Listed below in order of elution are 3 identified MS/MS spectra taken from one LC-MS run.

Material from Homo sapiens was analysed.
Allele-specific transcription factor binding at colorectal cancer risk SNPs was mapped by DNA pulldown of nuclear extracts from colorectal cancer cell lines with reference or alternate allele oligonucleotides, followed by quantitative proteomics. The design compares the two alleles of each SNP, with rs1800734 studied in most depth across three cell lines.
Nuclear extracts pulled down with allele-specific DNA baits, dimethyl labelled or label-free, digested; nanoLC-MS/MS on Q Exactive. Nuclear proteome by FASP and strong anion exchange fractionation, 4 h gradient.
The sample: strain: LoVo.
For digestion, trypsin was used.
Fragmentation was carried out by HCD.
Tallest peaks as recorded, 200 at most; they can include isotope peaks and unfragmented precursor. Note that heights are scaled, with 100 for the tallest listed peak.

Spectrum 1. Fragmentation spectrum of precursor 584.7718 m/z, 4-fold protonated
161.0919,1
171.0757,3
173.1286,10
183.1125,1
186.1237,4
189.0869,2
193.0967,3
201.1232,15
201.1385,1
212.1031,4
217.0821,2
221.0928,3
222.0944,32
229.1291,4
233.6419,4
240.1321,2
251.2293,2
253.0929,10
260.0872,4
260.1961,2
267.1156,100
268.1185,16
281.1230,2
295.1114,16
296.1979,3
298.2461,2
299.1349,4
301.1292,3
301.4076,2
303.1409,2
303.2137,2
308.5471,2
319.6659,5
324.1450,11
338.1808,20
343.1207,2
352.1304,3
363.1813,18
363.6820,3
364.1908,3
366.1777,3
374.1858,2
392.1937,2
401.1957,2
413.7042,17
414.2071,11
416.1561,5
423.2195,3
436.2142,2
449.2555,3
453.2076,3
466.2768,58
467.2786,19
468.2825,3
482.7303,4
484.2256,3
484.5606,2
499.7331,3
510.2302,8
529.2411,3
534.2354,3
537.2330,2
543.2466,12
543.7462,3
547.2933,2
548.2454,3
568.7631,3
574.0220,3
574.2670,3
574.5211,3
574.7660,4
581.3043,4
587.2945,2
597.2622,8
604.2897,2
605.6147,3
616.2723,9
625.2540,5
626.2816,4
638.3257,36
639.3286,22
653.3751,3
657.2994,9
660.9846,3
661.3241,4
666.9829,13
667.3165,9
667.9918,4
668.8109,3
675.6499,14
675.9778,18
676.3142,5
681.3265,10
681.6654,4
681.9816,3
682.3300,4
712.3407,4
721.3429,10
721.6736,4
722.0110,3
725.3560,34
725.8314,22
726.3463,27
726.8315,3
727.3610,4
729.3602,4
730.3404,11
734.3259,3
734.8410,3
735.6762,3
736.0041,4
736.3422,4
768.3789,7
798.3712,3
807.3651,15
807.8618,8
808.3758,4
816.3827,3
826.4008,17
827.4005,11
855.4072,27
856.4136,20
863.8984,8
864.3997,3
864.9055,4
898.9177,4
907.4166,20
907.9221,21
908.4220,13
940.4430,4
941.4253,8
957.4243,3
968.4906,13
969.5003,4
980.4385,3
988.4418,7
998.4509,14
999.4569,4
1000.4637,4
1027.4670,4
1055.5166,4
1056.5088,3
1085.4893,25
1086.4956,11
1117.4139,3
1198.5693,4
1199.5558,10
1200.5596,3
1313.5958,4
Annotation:
303.21,y(2) +RK
466.28,y(3) +Y
233.64,y(3)^2
581.30,y(4) +D
638.33,y(5) +G
319.67,y(5)^2
725.36,y(6) +S
363.18,y(6)^2
826.40,y(7) +T
413.70,y(7)^2
941.43,y(8) +D
998.45,y(9) +G
499.73,y(9)^2
1085.49,y(10) +S
543.25,y(10)^2
1198.57,y(11) +I
1313.60,y(12) +D
657.30,y(12)^2
725.83,y(13)^2 +H
484.23,y(13)^3
807.37,y(14)^2 +Y
863.90,y(15)^2 +L
907.42,y(16)^2 +S
666.98,y(18)^3 +GK
721.34,y(19)^3 +Y
449.26,y(3)-NH3
980.44,y(9)-H2O
534.24,y(10)-H2O^2
898.92,y(16)-NH3^2
161.09,internal-TS-CO
171.08,internal-TS-H2O
173.13,internal-SL-CO
183.11,internal-SL-H2O
186.12,internal-GK
189.09,internal-TS
193.10,internal-YG-CO
201.12,internal-SL
217.08,internal-DT
221.09,internal-YG
253.09,internal-HD
260.09,internal-SGD
301.13,internal-YH
366.18,internal-HDI
416.16,internal-YHD
453.21,internal-HDIS
529.24,internal-LYHD
363.68,y(6)^2 M+1
414.21,y(7)^2 M+1
467.28,y(3) M+1
468.28,y(3) M+2
484.56,y(13)^3 M+1
543.75,y(10)^2 M+1
639.33,y(5) M+1
667.32,y(18)^3 M+1
721.67,y(19)^3 M+1
722.01,y(19)^3 M+2
807.86,y(14)^2 M+1
827.40,y(7) M+1
864.40,y(15)^2 M+1
864.91,y(15)^2 M+2
907.92,y(16)^2 M+1
908.42,y(16)^2 M+2
999.46,y(9) M+1
1000.46,y(9) M+2
1086.50,y(10) M+1
Plausible peptides: {"(+43.01)-MYGKSLYHDISGDTSGDYRK": 0.95}
Molecular formula: C100H150N28O35S; Error: +1.8 ppm; Observed mass: 2335.058 Da; Order not shown by the fragments: G3-K4, R19-K20

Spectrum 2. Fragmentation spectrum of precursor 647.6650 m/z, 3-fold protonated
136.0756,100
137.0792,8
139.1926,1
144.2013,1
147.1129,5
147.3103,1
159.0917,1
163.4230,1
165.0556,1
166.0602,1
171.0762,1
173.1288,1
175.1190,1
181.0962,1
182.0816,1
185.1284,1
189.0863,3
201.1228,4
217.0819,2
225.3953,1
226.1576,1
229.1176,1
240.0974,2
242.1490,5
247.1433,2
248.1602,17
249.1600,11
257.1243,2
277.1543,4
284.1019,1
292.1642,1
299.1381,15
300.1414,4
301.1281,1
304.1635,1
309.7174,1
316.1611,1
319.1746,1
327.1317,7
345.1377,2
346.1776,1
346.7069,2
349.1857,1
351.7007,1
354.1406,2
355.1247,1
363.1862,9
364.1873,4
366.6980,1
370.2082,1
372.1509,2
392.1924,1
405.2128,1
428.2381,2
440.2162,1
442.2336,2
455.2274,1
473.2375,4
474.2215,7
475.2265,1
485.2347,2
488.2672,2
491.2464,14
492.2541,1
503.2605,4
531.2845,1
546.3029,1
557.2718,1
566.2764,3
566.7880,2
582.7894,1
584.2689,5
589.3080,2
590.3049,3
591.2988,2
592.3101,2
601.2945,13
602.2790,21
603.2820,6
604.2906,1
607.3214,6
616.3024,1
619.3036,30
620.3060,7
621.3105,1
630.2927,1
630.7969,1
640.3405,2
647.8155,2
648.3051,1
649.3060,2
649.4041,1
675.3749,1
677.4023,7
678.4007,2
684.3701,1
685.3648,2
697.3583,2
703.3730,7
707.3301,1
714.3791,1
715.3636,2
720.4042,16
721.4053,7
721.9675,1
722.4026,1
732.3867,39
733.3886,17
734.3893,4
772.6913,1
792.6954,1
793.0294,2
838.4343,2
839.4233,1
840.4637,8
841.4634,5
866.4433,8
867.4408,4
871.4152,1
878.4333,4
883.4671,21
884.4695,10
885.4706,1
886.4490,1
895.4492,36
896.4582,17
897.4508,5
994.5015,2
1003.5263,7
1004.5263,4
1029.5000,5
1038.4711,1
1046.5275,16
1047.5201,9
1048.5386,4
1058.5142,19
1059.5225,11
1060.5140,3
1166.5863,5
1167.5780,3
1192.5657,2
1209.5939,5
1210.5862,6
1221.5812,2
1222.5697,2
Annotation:
147.11,y(1) +K
248.16,y(2) +T
363.19,y(3) +D
491.25,y(4) +Q
619.30,y(5) +Q
732.39,y(6) +I
366.70,y(6)^2
895.45,y(7) +Y
1058.51,y(8) +Y
1221.58,y(9) +Y
392.19,b(3) +(+43.01)-KYG
607.32,b(5) +KS
304.16,b(5)^2
720.40,b(6) +L
883.47,b(7) +Y
442.23,b(7)^2
1046.53,b(8) +Y
1209.59,b(9) +Y
473.24,y(4)-H2O
474.22,y(4)-NH3
601.29,y(5)-H2O
602.28,y(5)-NH3
714.38,y(6)-H2O
715.36,y(6)-NH3
878.43,y(7)-NH3
503.26,b(4)-NH3
589.31,b(5)-H2O
703.37,b(6)-NH3
351.70,b(6)-H2O^2
866.44,b(7)-NH3
1029.50,b(8)-NH3
1192.57,b(9)-NH3
173.13,internal-SL-CO
189.09,internal-DT-CO
201.12,internal-SL
217.08,internal-DT
242.15,internal-IQ
249.16,internal-LY-CO
257.12,internal-QQ
277.15,internal-LY
299.14,internal-YY-CO
327.13,internal-YY
345.14,internal-QDT
346.18,internal-SLY-H2O
349.19,internal-YGK
364.19,internal-SLY
370.21,internal-IQQ
372.15,internal-QQD
405.21,internal-YIQ
440.22,internal-LYY
485.23,internal-IQQD
603.28,internal-LYYY
136.08,imm. Y
137.08,imm. Y M+1
300.14,internal-YY-CO M+1
475.23,y(4)-NH3 M+1
492.25,y(4) M+1
604.29,internal-LYYY M+1
620.31,y(5) M+1
621.31,y(5) M+2
721.41,b(6) M+1
722.40,b(6) M+2
733.39,y(6) M+1
734.39,y(6) M+2
867.44,b(7)-NH3 M+1
884.47,b(7) M+1
885.47,b(7) M+2
896.46,y(7) M+1
1059.52,y(8) M+1
Plausible peptides: {"(+43.01)-KYGKSLYYYIQQDTK": 0.99}
Molecular formula: C90H133N21O27; Error: +2.7 ppm; Observed mass: 1939.973 Da; Order not shown by the fragments: K1-G3, K4-S5

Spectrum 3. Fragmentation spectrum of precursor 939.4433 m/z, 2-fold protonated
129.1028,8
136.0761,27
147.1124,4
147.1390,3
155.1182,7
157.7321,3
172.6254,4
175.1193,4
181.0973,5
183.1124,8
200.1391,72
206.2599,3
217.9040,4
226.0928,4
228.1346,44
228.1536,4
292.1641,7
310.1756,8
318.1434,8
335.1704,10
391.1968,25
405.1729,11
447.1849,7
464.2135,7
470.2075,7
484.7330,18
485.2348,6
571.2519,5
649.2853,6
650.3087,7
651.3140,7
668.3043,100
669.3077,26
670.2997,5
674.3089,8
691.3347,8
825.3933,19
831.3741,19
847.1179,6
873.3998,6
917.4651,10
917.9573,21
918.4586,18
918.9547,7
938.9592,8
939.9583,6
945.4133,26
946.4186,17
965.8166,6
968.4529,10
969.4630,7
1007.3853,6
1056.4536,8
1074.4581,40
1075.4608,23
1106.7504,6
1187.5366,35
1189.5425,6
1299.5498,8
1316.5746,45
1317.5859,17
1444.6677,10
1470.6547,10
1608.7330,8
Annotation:
147.11,y(1) +K
310.18,y(2) +Y
470.21,y(3) +C(+57.02)
571.25,y(4) +T
668.30,y(5) +P
831.37,y(6) +Y
945.41,y(7) +N
1074.46,y(8) +E
1187.54,y(9) +I
1316.57,y(10) +E
228.13,b(2) +NI
391.20,b(3) +Y
691.33,b(5) +K(+43.01)E
129.10,y(1)-H2O
292.16,y(2)-H2O
1056.45,y(8)-H2O
1299.55,y(10)-NH3
1470.65,y(11)-NH3
873.40,y(13)-H2O^2
674.31,b(5)-NH3
200.14,a(2)
335.17,internal-YK(+43.01)
464.21,internal-YK(+43.01)E
136.08,imm. Y
669.31,y(5) M+1
946.42,y(7) M+1
1075.46,y(8) M+1
1317.59,y(10) M+1
Plausible peptides: {"NIYK(+43.01)EIENYPTC(+57.02)YK": 0.90, "(+43.01)-NIYKEIENYPTC(+57.02)YK": 0.05}
Positional isomers that this scan does not fully resolve.
Molecular formula: C84H124N20O27S; Error: +2.9 ppm; Observed mass: 1876.872 Da; Order not shown by the fragments: N1-I2